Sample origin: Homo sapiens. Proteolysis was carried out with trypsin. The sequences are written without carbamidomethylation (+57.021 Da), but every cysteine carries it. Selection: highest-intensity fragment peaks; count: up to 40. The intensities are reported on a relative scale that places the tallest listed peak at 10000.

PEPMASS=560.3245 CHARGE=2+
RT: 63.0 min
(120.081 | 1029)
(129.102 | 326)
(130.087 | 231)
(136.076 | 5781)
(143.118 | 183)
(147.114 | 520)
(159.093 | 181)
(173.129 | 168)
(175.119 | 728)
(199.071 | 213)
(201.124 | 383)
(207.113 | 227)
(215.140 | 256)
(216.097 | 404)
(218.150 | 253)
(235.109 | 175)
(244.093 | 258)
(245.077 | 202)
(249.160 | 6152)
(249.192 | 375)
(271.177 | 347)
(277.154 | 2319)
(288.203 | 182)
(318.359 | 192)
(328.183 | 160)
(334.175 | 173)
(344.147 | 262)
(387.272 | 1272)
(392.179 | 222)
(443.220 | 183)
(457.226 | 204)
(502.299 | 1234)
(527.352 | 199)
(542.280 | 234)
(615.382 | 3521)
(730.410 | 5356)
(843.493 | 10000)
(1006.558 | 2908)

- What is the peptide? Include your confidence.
  LYLDLDVIR, 0.99

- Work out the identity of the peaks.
  136.076 → imm(Y)
175.119 → y1+
249.160 → a2+
271.177 → y2-NH3+
277.154 → b2+
288.203 → y2+
344.147 → internal-DLD
387.272 → y3+
392.179 → internal-YLD
502.299 → y4+
615.382 → y5+
730.410 → y6+
843.493 → y7+
1006.558 → y8+

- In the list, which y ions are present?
  y1, y2, y3, y4, y5, y6, y7 and y8.

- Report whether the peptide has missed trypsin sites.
  No site was missed.